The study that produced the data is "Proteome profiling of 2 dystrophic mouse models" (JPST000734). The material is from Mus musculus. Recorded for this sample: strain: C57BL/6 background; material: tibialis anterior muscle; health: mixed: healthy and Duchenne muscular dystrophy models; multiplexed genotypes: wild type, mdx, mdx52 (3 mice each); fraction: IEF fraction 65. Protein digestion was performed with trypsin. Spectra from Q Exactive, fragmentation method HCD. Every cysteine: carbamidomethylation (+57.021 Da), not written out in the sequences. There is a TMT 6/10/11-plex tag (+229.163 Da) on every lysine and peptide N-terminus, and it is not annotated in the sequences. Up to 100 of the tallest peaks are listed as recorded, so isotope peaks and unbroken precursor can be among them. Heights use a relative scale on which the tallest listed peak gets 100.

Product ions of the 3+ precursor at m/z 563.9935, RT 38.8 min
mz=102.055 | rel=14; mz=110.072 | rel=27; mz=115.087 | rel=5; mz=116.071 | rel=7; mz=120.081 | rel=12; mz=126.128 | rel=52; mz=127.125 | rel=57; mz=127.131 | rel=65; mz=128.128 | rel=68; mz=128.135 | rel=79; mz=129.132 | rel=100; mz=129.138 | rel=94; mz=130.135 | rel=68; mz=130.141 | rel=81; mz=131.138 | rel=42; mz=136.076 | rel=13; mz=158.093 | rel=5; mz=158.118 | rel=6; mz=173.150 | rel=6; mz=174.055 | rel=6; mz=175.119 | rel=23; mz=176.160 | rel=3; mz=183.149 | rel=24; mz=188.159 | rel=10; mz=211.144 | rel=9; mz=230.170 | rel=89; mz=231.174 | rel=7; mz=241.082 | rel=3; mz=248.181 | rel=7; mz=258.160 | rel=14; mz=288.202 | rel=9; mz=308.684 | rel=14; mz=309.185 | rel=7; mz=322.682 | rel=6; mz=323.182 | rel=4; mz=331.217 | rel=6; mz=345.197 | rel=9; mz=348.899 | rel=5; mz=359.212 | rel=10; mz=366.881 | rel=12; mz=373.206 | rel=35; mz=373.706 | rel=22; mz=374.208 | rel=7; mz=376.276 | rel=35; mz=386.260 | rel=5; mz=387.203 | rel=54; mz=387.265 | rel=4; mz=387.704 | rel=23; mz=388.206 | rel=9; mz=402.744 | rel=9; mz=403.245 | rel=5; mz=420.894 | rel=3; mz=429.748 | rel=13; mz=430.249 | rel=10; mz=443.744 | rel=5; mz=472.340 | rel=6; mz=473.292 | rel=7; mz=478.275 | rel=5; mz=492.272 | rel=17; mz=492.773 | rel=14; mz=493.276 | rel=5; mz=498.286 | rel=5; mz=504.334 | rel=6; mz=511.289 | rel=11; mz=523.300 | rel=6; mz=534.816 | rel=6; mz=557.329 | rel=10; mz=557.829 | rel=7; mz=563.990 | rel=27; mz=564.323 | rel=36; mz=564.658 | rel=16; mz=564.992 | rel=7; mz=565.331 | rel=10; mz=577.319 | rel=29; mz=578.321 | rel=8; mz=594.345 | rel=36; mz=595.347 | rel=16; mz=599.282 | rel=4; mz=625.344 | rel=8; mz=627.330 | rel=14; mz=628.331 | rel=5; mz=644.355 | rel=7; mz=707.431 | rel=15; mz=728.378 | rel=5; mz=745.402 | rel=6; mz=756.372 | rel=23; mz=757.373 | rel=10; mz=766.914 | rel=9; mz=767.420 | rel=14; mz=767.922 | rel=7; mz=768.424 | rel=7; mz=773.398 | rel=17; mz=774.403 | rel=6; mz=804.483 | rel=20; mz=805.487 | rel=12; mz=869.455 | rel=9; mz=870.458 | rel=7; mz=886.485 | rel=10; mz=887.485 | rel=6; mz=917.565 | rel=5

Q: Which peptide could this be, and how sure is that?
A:
1. EREELPIW(diox)K [very likely, 90%]

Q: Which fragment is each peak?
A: 129.13: tag reporter, 129.14: tag reporter, 230.17: tag ion, 130.14: tag reporter, 128.14: tag reporter, 128.13: tag reporter, 130.14: tag reporter, 127.13: tag reporter, 127.13: tag reporter, 387.20: b4++, 126.13: tag reporter, 131.14: tag reporter, 564.32: parent+++ isotope, 594.35: y2, 376.28: y1, 577.32: y2-NH3, 563.99: parent+++, 387.70: b4++ isotope, 756.37: b4-NH3, 804.48: y4, 492.27: b6++, 773.40: b4, 595.35: y2 isotope, 564.66: parent+++ 2nd isotope, 707.43: y3, 627.33: b3-NH3, 258.16: b2++, 102.06: imm(E), 492.77: b6++ isotope, 805.49: y4 isotope, 359.21: b1, 757.37: b4-NH3 isotope, 886.49: b5, 388.21: b4++ 2nd isotope, 402.74: y4++, 869.46: b5-NH3, 578.32: y2-NH3 isotope, 231.17: tag ion isotope, 870.46: b5-NH3 isotope, 644.36: b3, 564.99: parent+++ 3rd isotope, 887.49: b5 isotope, 745.40: a4, 322.68: b3++, 774.40: b4 isotope, 331.22: a1, 493.28: b6++ 2nd isotope, 443.74: b5++, 498.29: b2-NH3, 917.57: y5, 403.25: y4++ isotope, 628.33: b3-NH3 isotope, 323.18: b3++ isotope